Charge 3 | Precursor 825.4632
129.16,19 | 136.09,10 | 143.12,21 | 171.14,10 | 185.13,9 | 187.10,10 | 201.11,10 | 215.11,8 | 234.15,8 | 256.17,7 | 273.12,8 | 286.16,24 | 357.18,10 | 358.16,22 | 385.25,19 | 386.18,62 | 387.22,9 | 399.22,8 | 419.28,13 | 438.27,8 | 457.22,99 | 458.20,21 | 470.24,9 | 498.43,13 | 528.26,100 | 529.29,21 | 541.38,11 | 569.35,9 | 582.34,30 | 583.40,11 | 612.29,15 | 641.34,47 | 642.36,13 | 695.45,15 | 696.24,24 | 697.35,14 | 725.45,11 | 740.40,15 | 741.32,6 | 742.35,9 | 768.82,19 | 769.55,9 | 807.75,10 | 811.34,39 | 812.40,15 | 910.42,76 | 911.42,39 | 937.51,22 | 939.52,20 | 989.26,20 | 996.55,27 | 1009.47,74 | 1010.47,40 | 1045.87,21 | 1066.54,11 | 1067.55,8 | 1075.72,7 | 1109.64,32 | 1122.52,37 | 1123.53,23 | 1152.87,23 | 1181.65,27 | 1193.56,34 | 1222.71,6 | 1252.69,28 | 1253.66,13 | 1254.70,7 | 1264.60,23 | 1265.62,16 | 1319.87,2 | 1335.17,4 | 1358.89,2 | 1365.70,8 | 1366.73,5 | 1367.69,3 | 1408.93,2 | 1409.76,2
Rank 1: AVDVLAKEIGLLADEIEIYGKSK [0.99]
Calculated mass: 2473.3680 Da | Explained intensity: 37% | Bond coverage: 16 of 22 | Source protein: Monofunctional C1-tetrahydrofolate synthase, mitochondrial (Mthfd1l, Q3V3R1) | Residues: 372-394 | Organism: Mus musculus | Measured neutral mass: 2473.368 Da
Explained peaks:
m/z 234.15: y2
m/z 419.28: y4
m/z 582.34: y5
m/z 695.45: y6
m/z 937.51: y8
m/z 1066.54: y9
m/z 1181.65: y10
m/z 1252.69: y11
m/z 1365.70: y12
m/z 740.40: y13^2
m/z 989.26: y18^2
m/z 1045.87: y19^2
m/z 1152.87: y21^2
m/z 171.14: b2
m/z 286.16: b3
m/z 385.25: b4
m/z 498.43: b5
m/z 569.35: b6
m/z 939.52: b9
m/z 996.55: b10
m/z 1109.64: b11
m/z 1222.71: b12
m/z 612.29: b12^2
m/z 1408.93: b14
m/z 769.55: b15^2
m/z 129.16: y1-H2O
m/z 143.12: a2
m/z 357.18: a4
m/z 541.38: a6
m/z 470.24: b9^2 or a5
m/z 768.82: y21^3 or y14^2
m/z 136.09: immonium Y
m/z 583.40: y5+i
m/z 1067.55: y9+i
m/z 1253.66: y11+i
m/z 1366.73: y12+i
m/z 1409.76: b14+i

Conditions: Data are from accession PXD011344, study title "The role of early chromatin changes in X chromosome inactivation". Sampled organism(s): Mus musculus. Experimental condition: strain: TX1072 female embryonic stem cell line or derived clone; material: embryonic stem cell nuclear extract; extract: anti-FLAG immunoprecipitation, on-bead digest. enzyme=trypsin. The measurements used Orbitrap Fusion as the mass spectrometer and HCD for fragmentation. Fragment m/z values are accurate only to about 0.5.